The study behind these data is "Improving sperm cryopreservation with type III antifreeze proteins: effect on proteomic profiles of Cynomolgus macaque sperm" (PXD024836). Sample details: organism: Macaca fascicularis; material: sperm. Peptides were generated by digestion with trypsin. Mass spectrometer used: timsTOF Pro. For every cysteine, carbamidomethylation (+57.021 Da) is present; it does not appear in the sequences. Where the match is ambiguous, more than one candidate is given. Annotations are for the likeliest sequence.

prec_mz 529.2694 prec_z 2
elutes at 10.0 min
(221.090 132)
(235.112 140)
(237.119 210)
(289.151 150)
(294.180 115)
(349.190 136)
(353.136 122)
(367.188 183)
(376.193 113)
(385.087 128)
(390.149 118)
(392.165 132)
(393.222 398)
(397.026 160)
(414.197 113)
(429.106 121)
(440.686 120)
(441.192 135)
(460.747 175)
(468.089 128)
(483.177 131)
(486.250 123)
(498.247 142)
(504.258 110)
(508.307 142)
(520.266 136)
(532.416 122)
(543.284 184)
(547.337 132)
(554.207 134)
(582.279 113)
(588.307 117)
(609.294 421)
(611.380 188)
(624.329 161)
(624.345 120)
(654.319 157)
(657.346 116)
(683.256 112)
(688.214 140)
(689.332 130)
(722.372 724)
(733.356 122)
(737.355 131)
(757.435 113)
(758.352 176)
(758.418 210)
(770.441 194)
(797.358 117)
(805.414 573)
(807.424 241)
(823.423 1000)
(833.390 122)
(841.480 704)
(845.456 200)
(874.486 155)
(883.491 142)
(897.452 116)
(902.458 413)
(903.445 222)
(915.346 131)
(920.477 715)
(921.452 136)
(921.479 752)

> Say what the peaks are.
  393.222 y3
  609.294 y5
  722.372 y6
  823.423 y7
  920.477 y8
  460.747 y8++
  376.193 y3-NH3
  504.258 y4-H2O
  805.414 y7-H2O
  902.458 y8-H2O
  903.445 y8-NH3
  520.266 p-H2O++
  921.479 y8 isotope

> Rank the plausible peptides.
HPTLSEAFR
Match confidence: 0.99